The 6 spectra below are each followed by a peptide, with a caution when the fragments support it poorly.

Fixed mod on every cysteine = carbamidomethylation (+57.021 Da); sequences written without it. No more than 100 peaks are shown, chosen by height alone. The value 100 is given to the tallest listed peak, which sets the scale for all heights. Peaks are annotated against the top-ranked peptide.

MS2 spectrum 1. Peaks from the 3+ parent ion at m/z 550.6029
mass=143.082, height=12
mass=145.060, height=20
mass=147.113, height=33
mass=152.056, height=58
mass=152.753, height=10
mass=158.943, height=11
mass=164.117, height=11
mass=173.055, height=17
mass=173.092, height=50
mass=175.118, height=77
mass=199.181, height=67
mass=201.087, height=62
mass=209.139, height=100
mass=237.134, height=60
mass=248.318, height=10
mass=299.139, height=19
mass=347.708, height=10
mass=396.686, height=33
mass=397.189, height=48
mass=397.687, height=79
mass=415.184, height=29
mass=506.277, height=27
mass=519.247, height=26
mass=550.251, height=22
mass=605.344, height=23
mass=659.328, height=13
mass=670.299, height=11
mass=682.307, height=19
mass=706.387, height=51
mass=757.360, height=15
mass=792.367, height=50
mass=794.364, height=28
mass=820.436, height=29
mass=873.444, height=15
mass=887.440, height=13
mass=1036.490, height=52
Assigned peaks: a(2) = 209.139, y(1) = 175.118, b(2) = 237.134, y(6) = 706.387, y(7) = 820.436, b(6)++ = 415.184, y(4) = 506.277, y(5) = 605.344
First choice: HVYYEHNTVMTVR isolated at M+1, probability 0.99
Modifications: none

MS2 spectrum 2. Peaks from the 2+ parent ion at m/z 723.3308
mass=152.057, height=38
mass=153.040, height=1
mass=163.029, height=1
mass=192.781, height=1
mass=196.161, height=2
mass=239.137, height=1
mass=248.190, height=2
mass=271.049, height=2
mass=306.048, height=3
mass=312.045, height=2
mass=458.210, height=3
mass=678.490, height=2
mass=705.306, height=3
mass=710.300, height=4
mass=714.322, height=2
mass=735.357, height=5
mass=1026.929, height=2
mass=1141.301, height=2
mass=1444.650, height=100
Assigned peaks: p = 1444.650, y(6) = 735.357, b(5) = 710.300, b(3) = 458.210, p-NH3++ = 714.322
First choice: WRDHDFGVCPR isolated at M+1, probability 0.55; alternatively other, probability 0.45

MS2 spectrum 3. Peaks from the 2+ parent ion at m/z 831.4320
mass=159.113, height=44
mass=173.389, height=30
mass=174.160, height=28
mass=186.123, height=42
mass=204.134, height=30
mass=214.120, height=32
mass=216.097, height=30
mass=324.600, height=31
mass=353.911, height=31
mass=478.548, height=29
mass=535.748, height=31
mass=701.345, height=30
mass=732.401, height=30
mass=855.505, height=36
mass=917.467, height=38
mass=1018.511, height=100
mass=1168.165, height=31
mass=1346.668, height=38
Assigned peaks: y(9) = 1018.511, a(2) = 186.123, y(12) = 1346.668, y(8) = 917.467, b(2) = 214.120, y(6) = 732.401, int(TN) = 216.097
First choice: NVTTNLTNASEDILR isolated at M+1, probability 0.90
Modifications: none

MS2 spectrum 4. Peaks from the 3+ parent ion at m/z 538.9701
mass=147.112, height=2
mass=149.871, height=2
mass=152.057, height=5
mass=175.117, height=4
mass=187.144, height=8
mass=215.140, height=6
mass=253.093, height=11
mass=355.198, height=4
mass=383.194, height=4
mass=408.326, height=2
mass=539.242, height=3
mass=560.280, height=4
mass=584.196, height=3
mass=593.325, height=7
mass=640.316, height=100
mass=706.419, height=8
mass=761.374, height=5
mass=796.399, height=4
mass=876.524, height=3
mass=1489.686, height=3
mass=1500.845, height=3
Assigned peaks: y(6) = 640.316, b(7) = 706.419, b(6) = 593.325, y(1) = 175.117, b(4) = 383.194, a(4) = 355.198, y(8) = 796.399, b(9) = 876.524
First choice: LPN(+0.98)GIPLIGVPSSHGR, probability 0.80; alternatively other, probability 0.20

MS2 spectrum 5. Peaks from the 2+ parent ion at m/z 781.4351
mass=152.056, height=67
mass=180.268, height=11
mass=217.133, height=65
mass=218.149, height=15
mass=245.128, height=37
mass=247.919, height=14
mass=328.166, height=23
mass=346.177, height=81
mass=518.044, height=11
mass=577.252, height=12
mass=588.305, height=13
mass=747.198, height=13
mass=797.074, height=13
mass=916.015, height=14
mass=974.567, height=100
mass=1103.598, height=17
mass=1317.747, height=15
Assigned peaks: y(9) = 974.567, b(3) = 346.177, a(2) = 217.133, b(2) = 245.128, b(3)-H2O = 328.166, y(10) = 1103.598, y(12) = 1317.747, y(2) = 218.149, b(5) = 588.305
First choice: PFTIEPSALQFLAK, probability 0.90
Modifications: none

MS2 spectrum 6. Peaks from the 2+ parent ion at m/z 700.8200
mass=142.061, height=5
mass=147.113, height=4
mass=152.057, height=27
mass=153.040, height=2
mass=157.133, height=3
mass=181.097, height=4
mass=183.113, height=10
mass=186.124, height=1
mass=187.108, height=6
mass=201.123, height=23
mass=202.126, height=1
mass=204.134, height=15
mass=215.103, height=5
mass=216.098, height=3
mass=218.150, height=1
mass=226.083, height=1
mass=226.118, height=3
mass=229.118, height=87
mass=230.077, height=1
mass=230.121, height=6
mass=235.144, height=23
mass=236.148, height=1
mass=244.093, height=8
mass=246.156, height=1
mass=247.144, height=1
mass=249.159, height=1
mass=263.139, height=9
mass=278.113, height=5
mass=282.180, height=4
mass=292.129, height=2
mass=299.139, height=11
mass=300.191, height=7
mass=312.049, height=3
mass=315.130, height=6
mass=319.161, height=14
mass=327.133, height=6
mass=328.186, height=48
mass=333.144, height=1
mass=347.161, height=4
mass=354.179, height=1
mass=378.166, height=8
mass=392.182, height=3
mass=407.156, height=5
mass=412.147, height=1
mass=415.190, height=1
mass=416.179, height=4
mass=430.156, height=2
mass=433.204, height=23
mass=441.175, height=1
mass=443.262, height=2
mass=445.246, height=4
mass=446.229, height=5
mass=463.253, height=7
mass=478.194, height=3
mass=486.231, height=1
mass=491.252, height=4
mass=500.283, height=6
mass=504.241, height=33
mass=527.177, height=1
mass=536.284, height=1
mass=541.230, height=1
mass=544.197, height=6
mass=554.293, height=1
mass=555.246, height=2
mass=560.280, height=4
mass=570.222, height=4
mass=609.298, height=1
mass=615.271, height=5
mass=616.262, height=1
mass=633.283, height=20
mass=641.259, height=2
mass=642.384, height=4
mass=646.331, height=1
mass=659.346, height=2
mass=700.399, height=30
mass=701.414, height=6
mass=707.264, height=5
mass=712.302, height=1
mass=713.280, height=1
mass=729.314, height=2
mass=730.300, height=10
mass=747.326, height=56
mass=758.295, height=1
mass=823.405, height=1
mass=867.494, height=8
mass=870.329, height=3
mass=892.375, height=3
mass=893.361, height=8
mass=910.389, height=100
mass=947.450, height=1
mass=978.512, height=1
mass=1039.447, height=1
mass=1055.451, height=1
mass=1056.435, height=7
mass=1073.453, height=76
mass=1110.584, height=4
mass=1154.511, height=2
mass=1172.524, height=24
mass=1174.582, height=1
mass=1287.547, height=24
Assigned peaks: y(8) = 910.389, b(2) = 229.118, y(9) = 1073.453, y(7) = 747.326, b(3) = 328.186, y(5) = 504.241, y(11) = 1287.547, y(10) = 1172.524, int(VY-CO) = 235.144, y(4) = 433.204, a(2) = 201.123, y(6) = 633.283, y(2) = 204.134, y(3) = 319.161, int(YY-CO) = 299.139, y(7)-NH3 = 730.300, int(VY) = 263.139, int(DVY) = 378.166, y(8)-NH3 = 893.361, int(NE) = 244.093, a(4) = 463.253, a(3) = 300.191, y(9)-NH3 = 1056.435, y(2)-NH3 = 187.108, b(2) iso1 = 230.121, int(NEA) = 315.130, int(YY) = 327.133, y(6)-H2O = 615.271, int(DV) = 215.103, int(YN) = 278.113, int(YNE) = 407.156, y(4)-NH3 = 416.179, b(4) = 491.252, y(1) = 147.113, int(YYNE) = 570.222, int(YNEA) = 478.194, y(8)-H2O = 892.375, int(NE-CO) = 216.098, y(7)-H2O = 729.314, int(EANN(+0.98)) = 430.156, y(10)-H2O = 1154.511, int(YYN) = 441.175, y(2)-H2O = 186.124, int(NE-H2O) = 226.083, int(DVYY) = 541.230, y(4)-H2O = 415.190, a(2) iso1 = 202.126, int(NN(+0.98)) = 230.077, y(9)-H2O = 1055.451, y(6)-NH3 = 616.262, int(VY-CO) iso1 = 236.148
First choice: IDVYYNEANN(+0.98)GK, probability 0.99
Modifications: deamidation on N10

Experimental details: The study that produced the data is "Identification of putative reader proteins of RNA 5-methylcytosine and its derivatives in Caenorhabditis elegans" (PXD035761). The analysed material came from Caenorhabditis elegans. Enzymatic digestion was performed using trypsin. MS used: Q Exactive. Multiply charged fragments may be listed at their singly charged m/z, since the data were charge-deconvoluted.